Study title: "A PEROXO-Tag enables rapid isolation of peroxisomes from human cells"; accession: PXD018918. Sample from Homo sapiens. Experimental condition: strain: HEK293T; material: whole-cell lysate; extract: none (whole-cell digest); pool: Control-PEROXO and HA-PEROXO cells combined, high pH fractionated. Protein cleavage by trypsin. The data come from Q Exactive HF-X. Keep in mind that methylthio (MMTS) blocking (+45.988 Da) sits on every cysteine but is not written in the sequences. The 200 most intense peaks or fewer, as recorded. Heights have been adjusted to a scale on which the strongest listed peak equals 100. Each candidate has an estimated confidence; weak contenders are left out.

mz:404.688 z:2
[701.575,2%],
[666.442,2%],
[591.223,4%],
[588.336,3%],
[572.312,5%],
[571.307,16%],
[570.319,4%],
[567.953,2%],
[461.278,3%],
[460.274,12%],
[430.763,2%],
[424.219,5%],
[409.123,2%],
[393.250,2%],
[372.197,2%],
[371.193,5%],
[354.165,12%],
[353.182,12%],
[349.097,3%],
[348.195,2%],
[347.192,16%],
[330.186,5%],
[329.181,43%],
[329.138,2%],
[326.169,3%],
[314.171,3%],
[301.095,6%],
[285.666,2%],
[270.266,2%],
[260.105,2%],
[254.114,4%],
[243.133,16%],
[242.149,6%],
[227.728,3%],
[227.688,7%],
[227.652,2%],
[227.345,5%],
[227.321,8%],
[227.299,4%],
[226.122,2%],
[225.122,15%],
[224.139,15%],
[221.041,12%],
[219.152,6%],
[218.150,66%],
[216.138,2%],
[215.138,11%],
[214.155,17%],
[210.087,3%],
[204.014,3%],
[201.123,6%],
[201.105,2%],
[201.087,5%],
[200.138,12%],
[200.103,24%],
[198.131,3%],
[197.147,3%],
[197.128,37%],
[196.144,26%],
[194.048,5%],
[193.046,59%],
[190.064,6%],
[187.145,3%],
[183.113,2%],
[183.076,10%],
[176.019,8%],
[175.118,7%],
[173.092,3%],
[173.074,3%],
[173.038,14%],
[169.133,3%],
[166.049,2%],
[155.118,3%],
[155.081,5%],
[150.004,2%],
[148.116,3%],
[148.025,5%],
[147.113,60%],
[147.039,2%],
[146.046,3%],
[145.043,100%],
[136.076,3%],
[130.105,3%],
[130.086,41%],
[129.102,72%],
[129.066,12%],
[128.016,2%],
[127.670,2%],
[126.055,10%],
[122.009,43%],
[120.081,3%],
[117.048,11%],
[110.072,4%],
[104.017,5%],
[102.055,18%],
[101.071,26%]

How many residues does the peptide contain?
Its length is 7 residues.

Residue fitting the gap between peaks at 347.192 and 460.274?
Here the gap is 113.082, a match for leucine or isoleucine (L/I) with its residue mass of 113.084.

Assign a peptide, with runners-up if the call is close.
- CAQIEAK (prob. 0.99)

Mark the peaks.
129.102 (y1-H2O); 218.150 (y2); 147.113 (y1); 193.046 (a2); 329.181 (y3-H2O); 122.009 (a1); 130.086 (y1-NH3); 101.071 (immonium Q); 102.055 (immonium E); 347.192 (y3); 571.307 (y5-NH3); 353.182 (QIE-H2O internal); 460.274 (y4); 221.041 (b2); 200.138 (y2-H2O); 219.152 (y2 iso1); 201.123 (y2-NH3); 330.186 (y3-H2O iso1); 572.312 (y5-NH3 iso1); 194.048 (a2 iso1); 371.193 (QIE internal); 570.319 (y5-H2O); 591.223 (b5); 314.171 (IEA internal); 461.278 (y4 iso1); 148.116 (y1 iso1); 349.097 (b3); 588.336 (y5); 130.105 (y1-H2O iso1); 348.195 (y3 iso1); 285.666 (y5-H2O++); 372.197 (QIE internal iso1)

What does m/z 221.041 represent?
The peak at m/z 221.041 belongs to b2, i.e. the first 2 residues (CA), charge 1+.

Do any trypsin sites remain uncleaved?
None.

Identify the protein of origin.
Nucleosome assembly protein 1-like 1 (NAP1L1, P55209), residues 88 to 94.

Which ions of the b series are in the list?
b2, b3 and b5.